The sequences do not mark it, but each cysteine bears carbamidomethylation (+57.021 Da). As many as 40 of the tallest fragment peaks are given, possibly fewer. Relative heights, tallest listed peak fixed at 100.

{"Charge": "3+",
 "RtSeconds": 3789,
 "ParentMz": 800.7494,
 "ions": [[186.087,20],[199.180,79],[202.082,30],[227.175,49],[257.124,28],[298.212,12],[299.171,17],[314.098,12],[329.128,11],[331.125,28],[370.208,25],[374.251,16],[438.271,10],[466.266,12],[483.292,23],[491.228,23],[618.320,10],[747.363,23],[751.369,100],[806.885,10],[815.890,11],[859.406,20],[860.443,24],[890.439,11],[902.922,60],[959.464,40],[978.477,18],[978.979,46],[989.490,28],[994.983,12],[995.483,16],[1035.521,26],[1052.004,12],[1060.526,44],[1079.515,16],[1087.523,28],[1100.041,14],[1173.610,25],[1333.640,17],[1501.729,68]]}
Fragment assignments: 859.41 [y13++] | 902.92 [y14++] | 959.46 [y15++] | 483.29 [b4] | 466.27 [b4-NH3] | 1333.64 [b11-H2O]
Likeliest peptide: KKPEISFMFQDEIEDFLRK
Confidence: tentative
Measured neutral mass: 2399.226 Da

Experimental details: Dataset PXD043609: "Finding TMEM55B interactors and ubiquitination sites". Sample source (organism): Homo sapiens. Experimental condition: strain: U2OS; material: cells; genotype: overexpression of TMEM55B-GFP; extract: GFP immunoprecipitation, gel bands. Digestion enzyme: trypsin. Setup: Orbitrap Fusion Lumos, HCD.